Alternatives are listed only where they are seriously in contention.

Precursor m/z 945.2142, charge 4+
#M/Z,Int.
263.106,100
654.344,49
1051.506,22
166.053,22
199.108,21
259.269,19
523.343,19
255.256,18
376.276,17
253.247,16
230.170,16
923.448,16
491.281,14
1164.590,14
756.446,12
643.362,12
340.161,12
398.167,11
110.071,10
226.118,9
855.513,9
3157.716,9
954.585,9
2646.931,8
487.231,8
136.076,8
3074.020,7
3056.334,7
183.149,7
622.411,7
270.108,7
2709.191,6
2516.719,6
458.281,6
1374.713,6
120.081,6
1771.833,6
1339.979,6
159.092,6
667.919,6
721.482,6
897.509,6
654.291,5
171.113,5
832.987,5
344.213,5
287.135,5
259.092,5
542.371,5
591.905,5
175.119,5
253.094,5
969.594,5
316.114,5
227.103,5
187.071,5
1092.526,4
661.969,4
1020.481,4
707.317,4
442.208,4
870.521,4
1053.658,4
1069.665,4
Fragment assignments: y2 at 263.106, b3 at 654.344, b7 at 1051.506, y1 at 166.053, y2-CH4SO at 199.108, whole tag at 230.170, b6 at 923.448, b2 at 491.281, b8 at 1164.590, internal-PGDQ at 398.167, imm. H at 110.071, internal-GAP at 226.118, imm. Y at 136.076, internal-PGD at 270.108, b10 at 1374.713, imm. F at 120.081, imm. W at 159.092, internal-IG at 171.113, b1 at 344.213, internal-HD at 253.094, internal-PE at 227.103, b16++ at 1092.526
Leading candidate: [+229.1629]-NFYPGDQLPIWHDELEAHDSLLDIIGAPEPM[+15.9949] [good]
Modified residues: a TMT 6/10/11-plex tag on the N-terminus and oxidation on M31
Elemental formula: C169[13C]4H254N39[15N]O53S
Calculated mass: 3776.8235 Da
Precursor error: +1.1 ppm
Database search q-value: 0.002
Protein's organism: Pisum sativum
Neutral mass: 3776.828 Da

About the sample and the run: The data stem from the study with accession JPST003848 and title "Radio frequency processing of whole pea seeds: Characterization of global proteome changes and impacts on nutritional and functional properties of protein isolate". The sample was prepared from Lathyrus oleraceus subsp. oleraceus. The sample: material: seed protein isolate. Cleavage enzyme: trypsin. Acquisition instrument: Q Exactive.